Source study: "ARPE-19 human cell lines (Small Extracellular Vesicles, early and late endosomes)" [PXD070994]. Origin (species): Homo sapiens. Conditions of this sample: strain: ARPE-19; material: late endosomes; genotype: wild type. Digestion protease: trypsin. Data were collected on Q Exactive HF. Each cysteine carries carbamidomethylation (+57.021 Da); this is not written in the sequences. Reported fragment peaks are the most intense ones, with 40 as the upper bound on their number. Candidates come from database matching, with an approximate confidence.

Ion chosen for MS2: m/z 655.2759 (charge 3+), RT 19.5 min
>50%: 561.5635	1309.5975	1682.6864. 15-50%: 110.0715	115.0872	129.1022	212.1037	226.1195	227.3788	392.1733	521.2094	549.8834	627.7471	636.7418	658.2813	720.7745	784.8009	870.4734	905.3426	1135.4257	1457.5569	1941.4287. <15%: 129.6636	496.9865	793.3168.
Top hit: [Gln->pyro-Glu]-QAVPQANHTESCHECGR, 0.99
Modifications: cyclisation to pyroglutamate on the N-terminus; Chemical formula: C77H118N28O29S2; Intensity explained: 61%; Protein: Pleckstrin homology domain-containing family A member 7 (PLEKHA7, Q6IQ23); Location: 299-315; Measured neutral mass: 1962.806 Da; Residues whose order the peaks leave open: Q1-V3, A6-N7, T9-E10, S11-C12, C15-R17
Marked peaks:
ion	m/z
Imm-H	110.0715
int(PQ)	226.1195
y3+	392.1733
y4+	521.2094
y14+++	561.5635
y10-H2O++	627.7471
y10++	636.7418
y5+	658.2813
y12-NH3++	720.7745
y13-NH3++	784.8009
y13++	793.3168
y7+	905.3426
y9+	1135.4257
y12+	1457.5569
y14+	1682.6864